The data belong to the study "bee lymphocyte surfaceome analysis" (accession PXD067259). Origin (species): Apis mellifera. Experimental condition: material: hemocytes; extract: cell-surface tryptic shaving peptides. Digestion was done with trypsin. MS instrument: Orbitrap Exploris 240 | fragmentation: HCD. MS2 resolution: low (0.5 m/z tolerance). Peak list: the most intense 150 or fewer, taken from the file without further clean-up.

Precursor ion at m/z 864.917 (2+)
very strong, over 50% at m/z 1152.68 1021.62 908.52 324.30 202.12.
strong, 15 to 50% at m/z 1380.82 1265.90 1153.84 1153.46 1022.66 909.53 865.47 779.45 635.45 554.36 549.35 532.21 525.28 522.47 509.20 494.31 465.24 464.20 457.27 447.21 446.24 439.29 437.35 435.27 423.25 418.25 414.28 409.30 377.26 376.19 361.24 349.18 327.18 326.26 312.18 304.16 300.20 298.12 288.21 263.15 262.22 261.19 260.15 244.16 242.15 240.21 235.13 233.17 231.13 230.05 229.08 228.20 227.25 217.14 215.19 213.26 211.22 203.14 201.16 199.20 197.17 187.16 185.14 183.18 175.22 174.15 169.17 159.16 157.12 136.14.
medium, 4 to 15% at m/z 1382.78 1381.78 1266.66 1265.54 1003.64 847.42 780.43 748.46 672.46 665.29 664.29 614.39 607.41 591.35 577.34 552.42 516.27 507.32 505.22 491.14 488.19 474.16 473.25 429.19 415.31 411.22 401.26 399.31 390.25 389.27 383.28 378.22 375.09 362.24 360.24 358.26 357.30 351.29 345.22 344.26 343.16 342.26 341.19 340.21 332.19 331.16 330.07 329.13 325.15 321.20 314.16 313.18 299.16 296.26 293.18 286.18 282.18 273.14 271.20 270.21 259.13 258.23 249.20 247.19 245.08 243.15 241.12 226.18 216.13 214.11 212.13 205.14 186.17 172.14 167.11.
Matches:
* SNFDLMLENTEFLR (prob. 99%)
Modified residues: none | Calculated monoisotopic mass: 1727.8189 Da | Cleavages seen: 10 of 13 | Protein: 2-oxoglutarate dehydrogenase, mitochondrial (LOC408286, A0A7M7MPY4) | Location: 883-896 | Species: Apis mellifera | Neutral mass: 1727.819 Da | Stretches of unproven order: S1-N2, N9-E11
Matched peaks: 157.12 -> y1-H2O; 174.15 -> a2; 175.22 -> y1; 185.14 -> b2-NH3; 202.12 -> b2; 271.20 -> y2-NH3; 288.21 -> y2; 321.20 -> a3; 349.18 -> b3; 435.27 -> y3; 446.24 -> b4-H2O; 447.21 -> b4-NH3; 464.20 -> b4; 549.35 -> a5; 577.34 -> b5; 779.45 -> y6; 780.43 -> y6 13C; 908.52 -> y7; 909.53 -> y7 13C; 1021.62 -> y8; 1022.66 -> y8 13C; 1152.68 -> y9; 1380.82 -> y11; 1381.78 -> y11 13C